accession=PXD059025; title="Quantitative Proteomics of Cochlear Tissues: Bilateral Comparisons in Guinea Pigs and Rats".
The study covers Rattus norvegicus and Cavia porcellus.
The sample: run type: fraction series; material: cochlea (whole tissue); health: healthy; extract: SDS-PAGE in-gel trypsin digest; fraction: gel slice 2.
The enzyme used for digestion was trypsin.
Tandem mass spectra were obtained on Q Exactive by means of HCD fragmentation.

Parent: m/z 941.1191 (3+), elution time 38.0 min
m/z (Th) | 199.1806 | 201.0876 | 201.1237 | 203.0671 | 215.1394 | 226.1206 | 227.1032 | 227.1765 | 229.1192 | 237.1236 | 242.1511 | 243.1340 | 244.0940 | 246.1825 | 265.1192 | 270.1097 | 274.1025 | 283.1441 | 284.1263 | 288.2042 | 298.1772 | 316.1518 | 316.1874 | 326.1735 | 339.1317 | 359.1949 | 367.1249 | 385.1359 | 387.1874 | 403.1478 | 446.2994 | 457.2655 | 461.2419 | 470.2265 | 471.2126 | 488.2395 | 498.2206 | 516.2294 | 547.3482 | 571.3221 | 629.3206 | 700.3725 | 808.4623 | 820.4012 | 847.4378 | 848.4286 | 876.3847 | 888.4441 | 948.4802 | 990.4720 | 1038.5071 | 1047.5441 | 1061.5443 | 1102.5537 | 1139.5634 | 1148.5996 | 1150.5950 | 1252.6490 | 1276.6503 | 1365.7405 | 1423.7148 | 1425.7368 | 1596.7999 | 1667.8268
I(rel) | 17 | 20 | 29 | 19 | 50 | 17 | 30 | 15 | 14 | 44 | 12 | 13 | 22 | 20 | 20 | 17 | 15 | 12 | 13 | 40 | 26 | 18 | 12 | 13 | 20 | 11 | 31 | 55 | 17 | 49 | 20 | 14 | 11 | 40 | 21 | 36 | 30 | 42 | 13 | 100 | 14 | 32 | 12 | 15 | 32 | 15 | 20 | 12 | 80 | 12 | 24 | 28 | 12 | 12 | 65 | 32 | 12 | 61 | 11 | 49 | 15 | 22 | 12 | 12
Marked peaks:
* 215.14 = b2
* 244.09 = int. AGD
* 284.13 = int. EGP
* 288.20 = y2
* 298.18 = b3-18
* 316.19 = b3
* 461.24 = b4-18
* 571.32 = y5
* 700.37 = y6
* 847.44 = y7
* 948.48 = y8
* 1047.54 = y9
* 1148.60 = y10
* 1276.65 = y11
* 1423.71 = y12
Call: TLTYFNYDHAGDFQTVTFEGPEIR [90%]
Mods: none
Precursor mass error: +11.5 ppm
Explained intensity: 31%
Bond coverage: 11 of 23
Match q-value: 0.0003
Measured neutral mass: 2820.335 Da
Probably mixed in: EASDIILTDDNFTSIVK/2 at m/z 940.99, with b2 201.09, y2 246.18, b4 403.15, y4 446.30, b5 516.23, y5 547.35, y7 808.46, y9 1038.51, y10 1139.56, y11 1252.65